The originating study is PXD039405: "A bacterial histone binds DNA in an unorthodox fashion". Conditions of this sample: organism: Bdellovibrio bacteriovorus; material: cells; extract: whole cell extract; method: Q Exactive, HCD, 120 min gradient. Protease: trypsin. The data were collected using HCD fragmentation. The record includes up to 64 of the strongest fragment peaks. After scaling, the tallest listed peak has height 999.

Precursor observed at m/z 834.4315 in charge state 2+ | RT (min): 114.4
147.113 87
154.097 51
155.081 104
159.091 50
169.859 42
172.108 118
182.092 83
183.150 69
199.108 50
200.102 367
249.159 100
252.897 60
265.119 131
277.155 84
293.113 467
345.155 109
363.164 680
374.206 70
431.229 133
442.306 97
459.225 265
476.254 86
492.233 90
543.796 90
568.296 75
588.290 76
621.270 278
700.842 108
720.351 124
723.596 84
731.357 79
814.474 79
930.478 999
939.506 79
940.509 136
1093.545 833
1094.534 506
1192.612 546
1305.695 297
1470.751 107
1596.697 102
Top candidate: QAYIVYPLVEESEK
P(correct): 99%
Formula: C77H118N16O25
Monoisotopic mass: 1666.8454 Da
Precursor mass error: +1.8 ppm
Backbone bonds with an ion: 10 of 13
Neutral mass: 1666.848 Da
Residues whose order the peaks leave open: Q1-A2, P7-L8, S12-E13
Labelled peaks: 147.113 (y1); 172.108 (a2); 182.092 (b2-H2O); 200.102 (b2); 249.159 (int. YI-CO); 277.155 (int. YI); 345.155 (b3-H2O); 363.164 (b3); 374.206 (int. YPL); 459.225 (b4-NH3); 476.254 (b4); 492.233 (y4); 568.296 (int. PLVEE); 588.290 (y10-NH3++); 621.270 (y5); 720.351 (y6); 930.478 (y8); 1093.545 (y9); 1192.612 (y10); 1305.695 (b11)